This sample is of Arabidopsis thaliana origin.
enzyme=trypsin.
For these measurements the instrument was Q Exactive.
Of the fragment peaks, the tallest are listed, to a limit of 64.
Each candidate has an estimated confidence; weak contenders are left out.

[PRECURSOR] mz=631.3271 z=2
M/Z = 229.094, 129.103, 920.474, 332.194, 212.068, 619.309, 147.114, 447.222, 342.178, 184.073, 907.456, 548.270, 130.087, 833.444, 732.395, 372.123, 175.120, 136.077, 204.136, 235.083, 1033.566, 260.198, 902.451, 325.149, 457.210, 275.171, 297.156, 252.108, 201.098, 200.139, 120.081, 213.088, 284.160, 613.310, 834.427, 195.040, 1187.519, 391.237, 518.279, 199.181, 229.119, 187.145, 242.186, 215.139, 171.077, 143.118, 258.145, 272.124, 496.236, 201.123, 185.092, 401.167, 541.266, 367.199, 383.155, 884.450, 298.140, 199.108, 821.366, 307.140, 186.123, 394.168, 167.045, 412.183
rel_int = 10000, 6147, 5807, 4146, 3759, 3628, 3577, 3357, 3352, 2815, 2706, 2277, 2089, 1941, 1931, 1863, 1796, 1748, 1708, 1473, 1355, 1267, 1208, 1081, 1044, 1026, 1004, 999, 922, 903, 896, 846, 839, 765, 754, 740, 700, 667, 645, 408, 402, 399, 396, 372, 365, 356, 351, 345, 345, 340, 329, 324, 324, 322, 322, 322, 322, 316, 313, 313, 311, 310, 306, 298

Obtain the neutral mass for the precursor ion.
Evaluating 2 × (m/z − 1.00728) gives 1260.640 Da.

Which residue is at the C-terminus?
K, that is, lysine.

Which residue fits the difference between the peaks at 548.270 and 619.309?
Taking the difference yields 71.039, in agreement with alanine (A), residue mass 71.037.

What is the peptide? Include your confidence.
NNISTLATN[Deamidated]GAGK
Confidence: 0.99

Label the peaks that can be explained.
147.11: y1
204.14: y2
275.17: y3
332.19: y4
447.22: y5
548.27: y6
619.31: y7
732.40: y8
833.44: y9
920.47: y10
1033.57: y11
229.09: b2
342.18: b3
129.10: y1-H2O
130.09: y1-NH3
186.12: y2-H2O
258.15: y3-NH3
902.45: y10-H2O
212.07: b2-NH3
325.15: b3-NH3
412.18: b4-NH3
201.10: a2
187.15: int. TL-CO
201.12: int. IS
215.14: int. TL

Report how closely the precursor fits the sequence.
The error is +6.9 ppm, given a calculated m/z of 631.3228.

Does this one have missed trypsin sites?
Zero missed sites.

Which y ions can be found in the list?
y1, y2, y3, y4, y5, y6, y7, y8, y9, y10 and y11.